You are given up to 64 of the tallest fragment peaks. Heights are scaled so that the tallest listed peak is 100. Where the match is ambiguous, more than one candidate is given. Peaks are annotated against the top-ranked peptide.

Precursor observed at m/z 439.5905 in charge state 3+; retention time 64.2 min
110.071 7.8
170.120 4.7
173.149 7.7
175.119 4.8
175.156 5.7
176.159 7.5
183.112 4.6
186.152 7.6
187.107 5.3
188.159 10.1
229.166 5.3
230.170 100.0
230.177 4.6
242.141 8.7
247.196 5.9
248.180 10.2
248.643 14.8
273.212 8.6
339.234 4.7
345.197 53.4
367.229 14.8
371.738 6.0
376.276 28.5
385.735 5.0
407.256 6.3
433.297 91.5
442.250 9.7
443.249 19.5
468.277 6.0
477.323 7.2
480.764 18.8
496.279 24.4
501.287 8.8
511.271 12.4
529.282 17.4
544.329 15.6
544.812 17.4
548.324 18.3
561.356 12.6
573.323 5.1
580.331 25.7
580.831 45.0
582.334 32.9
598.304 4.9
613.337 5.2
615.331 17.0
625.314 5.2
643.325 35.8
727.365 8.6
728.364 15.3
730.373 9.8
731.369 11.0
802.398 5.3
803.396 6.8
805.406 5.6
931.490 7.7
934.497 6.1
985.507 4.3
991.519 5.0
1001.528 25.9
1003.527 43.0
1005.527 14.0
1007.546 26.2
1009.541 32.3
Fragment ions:
376.28	y1
433.30	y2
561.36	y3
345.20	b1
442.25	b2
529.28	b3
643.33	b4
544.33	y3-NH3
511.27	b3-H2O
625.31	b4-H2O
501.29	a3
615.33	a4
230.17	whole tag
Peptide matches:
  (tmt)-DPSNLQGK(tmt) (prob. 0.99)
Modifications: a TMT 6/10/11-plex tag on the N-terminus and a TMT 6/10/11-plex tag on K8
Molecular formula: C51[13C]8H99N13[15N]2O18
Calculated monoisotopic mass: 1315.7502 Da
Matched intensity: 40%
Protein: Spectrin alpha chain, non-erythrocytic 1 (SPTAN1, A0A0B8RZ36)
Location: 603-610
Protein's organism: Sus scrofa
Residues whose order the peaks leave open: none

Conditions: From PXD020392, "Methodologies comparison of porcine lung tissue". organism=Sus scrofa domesticus. Sample details: material: lung tissue; tmt mix: control and hydrogen sulfide inhalation lung samples; fraction: fraction 4. The protease here was trypsin. Mass spectrometer Orbitrap Fusion Lumos, fragmentation HCD.